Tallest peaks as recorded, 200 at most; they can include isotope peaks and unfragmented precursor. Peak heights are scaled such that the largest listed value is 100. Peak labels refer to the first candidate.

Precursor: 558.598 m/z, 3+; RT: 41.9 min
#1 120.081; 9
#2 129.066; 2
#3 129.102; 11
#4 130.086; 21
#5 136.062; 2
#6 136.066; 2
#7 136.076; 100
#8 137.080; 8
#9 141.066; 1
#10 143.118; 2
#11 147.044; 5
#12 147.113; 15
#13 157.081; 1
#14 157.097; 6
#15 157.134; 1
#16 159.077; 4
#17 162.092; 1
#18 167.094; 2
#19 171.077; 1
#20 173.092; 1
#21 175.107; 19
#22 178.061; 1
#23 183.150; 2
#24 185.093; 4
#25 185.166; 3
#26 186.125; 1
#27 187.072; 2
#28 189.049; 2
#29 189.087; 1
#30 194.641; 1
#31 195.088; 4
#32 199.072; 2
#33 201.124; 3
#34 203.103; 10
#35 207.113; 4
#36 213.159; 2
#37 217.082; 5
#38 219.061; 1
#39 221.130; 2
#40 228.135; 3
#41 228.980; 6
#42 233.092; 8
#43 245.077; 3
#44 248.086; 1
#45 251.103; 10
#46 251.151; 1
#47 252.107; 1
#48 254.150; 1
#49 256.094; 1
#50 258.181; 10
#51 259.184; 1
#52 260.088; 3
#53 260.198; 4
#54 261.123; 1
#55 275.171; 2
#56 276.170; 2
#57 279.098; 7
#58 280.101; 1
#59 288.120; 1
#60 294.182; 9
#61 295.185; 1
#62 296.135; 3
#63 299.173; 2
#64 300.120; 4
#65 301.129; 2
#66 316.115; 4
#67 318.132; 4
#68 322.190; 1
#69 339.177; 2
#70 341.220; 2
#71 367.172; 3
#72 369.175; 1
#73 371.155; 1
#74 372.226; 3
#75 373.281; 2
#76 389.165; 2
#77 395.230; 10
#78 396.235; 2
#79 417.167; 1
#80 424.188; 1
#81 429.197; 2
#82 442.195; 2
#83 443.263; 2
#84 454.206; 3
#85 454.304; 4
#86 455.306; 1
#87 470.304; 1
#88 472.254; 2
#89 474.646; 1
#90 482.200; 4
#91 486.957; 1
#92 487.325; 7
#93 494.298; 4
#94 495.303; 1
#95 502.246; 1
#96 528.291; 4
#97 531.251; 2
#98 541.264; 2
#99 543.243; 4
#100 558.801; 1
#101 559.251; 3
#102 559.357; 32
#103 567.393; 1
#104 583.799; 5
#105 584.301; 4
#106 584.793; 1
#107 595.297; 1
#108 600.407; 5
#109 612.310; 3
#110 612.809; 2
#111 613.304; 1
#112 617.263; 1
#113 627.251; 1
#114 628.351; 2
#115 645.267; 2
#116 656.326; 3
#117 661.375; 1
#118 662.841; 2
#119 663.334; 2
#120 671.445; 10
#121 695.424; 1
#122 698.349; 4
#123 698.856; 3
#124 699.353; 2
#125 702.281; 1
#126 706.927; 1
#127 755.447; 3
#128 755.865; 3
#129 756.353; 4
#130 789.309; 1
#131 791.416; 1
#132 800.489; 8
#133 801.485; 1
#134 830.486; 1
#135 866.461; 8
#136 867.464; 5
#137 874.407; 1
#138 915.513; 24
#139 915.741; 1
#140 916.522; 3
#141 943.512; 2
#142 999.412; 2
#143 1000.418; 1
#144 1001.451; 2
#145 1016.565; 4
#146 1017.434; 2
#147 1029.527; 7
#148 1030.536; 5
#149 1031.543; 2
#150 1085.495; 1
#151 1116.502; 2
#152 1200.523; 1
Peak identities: {"136.076": "immonium Y", "130.086": "y_1-NH3", "147.113": "y_1", "129.102": "y_1-H2O", "395.230": "y_3", "251.103": "a_2", "120.081": "immonium F", "294.182": "y_2", "137.080": "immonium Y iso1", "866.461": "y_8", "279.098": "b_2", "1029.527": "y_9", "1030.536": "y_9 iso1", "867.464": "y_8 iso1", "583.799": "y_10++", "494.298": "y_4", "195.088": "internal GH", "584.301": "y_10++ iso1", "698.349": "y_13++", "159.077": "internal TG", "201.124": "internal SI", "698.856": "y_13++ iso1", "755.865": "y_14++", "296.135": "internal TGH", "185.166": "internal IV-CO", "612.310": "y_11++", "260.088": "internal GDS", "367.172": "internal ATGH", "612.809": "y_11++ iso1", "187.072": "internal DA", "167.094": "internal GH-CO", "645.267": "b_6", "213.159": "internal IV", "1031.543": "y_9 iso2", "396.235": "y_3 iso1", "699.353": "y_13++ iso2", "276.170": "y_2-H2O", "301.129": "internal HY", "252.107": "a_2 iso1", "295.185": "y_2 iso1", "280.101": "b_2 iso1", "173.092": "internal AT", "141.066": "internal TG-H2O", "495.303": "y_4 iso1", "627.251": "b_6-H2O", "288.120": "internal DAT"}
Top hit: YDATGHYGDSIVTFK (prob. 99%)
Matched intensity: 48%
Bond coverage: 10 of 14
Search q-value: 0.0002
Neutral mass: 1672.772 Da

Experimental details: Recorded for this sample: organism: Metallosphaera javensis; material: whole cells; treatment: none (host monoculture). The sample was digested using trypsin. MS/MS on Orbitrap Exploris 480, fragmentation by HCD.